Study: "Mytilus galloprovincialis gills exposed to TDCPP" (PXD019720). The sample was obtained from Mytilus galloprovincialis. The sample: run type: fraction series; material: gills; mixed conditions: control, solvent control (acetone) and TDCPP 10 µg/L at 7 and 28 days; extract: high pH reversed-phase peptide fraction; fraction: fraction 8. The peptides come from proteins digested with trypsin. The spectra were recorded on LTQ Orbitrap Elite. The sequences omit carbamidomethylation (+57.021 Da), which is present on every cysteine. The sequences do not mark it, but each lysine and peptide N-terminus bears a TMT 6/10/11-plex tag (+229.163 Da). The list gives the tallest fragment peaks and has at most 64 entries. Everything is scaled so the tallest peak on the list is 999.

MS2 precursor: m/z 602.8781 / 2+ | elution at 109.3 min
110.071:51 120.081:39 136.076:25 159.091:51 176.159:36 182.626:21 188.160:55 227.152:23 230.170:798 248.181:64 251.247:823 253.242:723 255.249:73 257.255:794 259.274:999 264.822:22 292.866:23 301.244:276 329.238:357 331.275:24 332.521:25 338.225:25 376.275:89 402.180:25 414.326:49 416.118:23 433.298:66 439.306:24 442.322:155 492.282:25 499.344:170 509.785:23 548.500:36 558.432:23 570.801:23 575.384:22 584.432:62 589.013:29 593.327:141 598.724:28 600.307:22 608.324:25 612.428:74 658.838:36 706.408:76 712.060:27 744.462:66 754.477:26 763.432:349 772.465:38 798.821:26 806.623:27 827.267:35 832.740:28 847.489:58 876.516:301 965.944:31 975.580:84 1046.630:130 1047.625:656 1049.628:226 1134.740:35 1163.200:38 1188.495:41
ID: VIGLCGK [firm]
Mods: only the fixed ones | Formula: C48[13C]8H99N11[15N]2O13S | Theoretical neutral mass: 1203.7415 Da | Matched intensity: 35% | Bonds covered: 6 of 6 | Protein: SCO-spondin (MGAL_10B040589, A0A8B6DPQ0) | Protein's organism: Mytilus galloprovincialis
Fragment annotation: 230.170: cleaved tag; 301.244: a1; 329.238: b1; 376.275: y1; 414.326: a2; 433.298: y2; 442.322: b2; 499.344: b3; 584.432: a4; 593.327: y3; 612.428: b4; 706.408: y4; 744.462: a5; 763.432: y5; 772.465: b5; 876.516: y6